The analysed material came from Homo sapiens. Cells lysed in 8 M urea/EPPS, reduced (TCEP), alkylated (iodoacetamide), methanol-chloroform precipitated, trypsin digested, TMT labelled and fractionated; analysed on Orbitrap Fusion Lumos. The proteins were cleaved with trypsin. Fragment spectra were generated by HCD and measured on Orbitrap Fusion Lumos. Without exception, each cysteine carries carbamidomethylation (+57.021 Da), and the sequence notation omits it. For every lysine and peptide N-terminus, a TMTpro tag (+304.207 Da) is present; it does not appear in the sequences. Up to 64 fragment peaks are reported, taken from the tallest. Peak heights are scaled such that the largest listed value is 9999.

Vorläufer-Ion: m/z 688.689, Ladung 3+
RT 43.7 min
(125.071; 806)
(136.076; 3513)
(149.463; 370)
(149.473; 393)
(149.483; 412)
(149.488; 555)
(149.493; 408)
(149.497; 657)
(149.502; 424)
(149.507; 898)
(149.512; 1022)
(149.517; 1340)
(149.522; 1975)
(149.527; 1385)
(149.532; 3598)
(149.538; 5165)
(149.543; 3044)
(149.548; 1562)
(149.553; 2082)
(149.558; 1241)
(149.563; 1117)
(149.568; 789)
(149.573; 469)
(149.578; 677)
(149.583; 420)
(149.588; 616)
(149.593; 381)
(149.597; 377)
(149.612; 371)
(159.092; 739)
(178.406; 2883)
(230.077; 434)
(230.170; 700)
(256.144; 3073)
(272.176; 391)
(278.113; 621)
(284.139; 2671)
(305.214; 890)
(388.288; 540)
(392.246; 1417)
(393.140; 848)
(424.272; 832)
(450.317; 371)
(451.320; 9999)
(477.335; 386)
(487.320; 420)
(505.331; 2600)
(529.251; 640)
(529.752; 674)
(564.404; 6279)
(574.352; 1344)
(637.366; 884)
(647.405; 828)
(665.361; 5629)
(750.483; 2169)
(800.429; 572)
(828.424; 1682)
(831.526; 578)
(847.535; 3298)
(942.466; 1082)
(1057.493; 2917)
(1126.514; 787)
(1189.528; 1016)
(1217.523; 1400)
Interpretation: SLCYNDCPWIK
Reliability: confident
Formula: C80[13C]14H144N18[15N]4O25S2 | Matched intensity: 57% | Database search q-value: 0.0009 | Source protein: Sacsin (SACS, Q9NZJ4) | Location: 2465-2475 | Protein's organism: Homo sapiens | Observed mass: 2063.045 Da
Interpreted peaks:
| m/z | ion |
|---|---|
| 136.076 | imm. Y |
| 159.092 | imm. W |
| 230.077 | internal ND |
| 256.144 | internal PW-CO |
| 278.113 | internal YN |
| 284.139 | internal PW |
| 305.214 | whole tag |
| 392.246 | b1+ |
| 393.140 | internal YND |
| 424.272 | y4++ |
| 451.320 | y1+ |
| 477.335 | a2+ |
| 487.320 | b2-H2O+ |
| 505.331 | b2+ |
| 564.404 | y2+ |
| 637.366 | a3+ |
| 665.361 | b3+ |
| 750.483 | y3+ |
| 800.429 | a4+ |
| 828.424 | b4+ |
| 847.535 | y4+ |
| 942.466 | b5+ |
| 1057.493 | b6+ |
| 1189.528 | a7+ |
| 1217.523 | b7+ |